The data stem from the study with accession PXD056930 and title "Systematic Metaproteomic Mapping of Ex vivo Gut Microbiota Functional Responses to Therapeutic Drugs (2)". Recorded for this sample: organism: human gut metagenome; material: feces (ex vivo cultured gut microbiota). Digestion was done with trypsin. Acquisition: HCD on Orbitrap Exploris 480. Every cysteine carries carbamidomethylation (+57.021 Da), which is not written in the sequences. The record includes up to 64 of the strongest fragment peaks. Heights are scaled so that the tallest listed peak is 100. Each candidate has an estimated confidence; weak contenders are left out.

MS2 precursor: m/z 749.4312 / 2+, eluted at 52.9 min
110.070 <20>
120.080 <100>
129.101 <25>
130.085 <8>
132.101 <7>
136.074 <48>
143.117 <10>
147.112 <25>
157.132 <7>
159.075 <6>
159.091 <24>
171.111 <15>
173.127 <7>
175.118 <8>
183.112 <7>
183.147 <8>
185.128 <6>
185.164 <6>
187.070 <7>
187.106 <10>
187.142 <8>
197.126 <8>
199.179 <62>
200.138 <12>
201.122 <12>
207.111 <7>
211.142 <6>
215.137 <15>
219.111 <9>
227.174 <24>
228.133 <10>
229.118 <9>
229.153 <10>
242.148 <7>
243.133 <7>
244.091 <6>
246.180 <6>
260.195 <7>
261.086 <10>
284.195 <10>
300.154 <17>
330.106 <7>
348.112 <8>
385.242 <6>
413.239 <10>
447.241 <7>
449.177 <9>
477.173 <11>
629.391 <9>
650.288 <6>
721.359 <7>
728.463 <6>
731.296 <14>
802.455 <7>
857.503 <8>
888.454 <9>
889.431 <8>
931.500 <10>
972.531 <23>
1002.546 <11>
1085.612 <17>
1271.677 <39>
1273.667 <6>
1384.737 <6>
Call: ILGELDEVQQLLK
Chance of being right: 99%
Elemental formula: C67H116N16O22
Bonds covered: 9 of 12
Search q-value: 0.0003
Neutral mass: 1496.848 Da
Residues the ladder does not order: Q9-L11
Interpreted peaks: 129.101 -> y1-H2O; 130.085 -> y1-NH3; 147.112 -> y1; 199.179 -> a2; 227.174 -> b2; 260.195 -> y2; 284.195 -> b3; 300.154 -> int LGE; 385.242 -> a4; 413.239 -> b4; 629.391 -> y5; 728.463 -> y6; 857.503 -> y7; 972.531 -> y8; 1085.612 -> y9; 1271.677 -> y11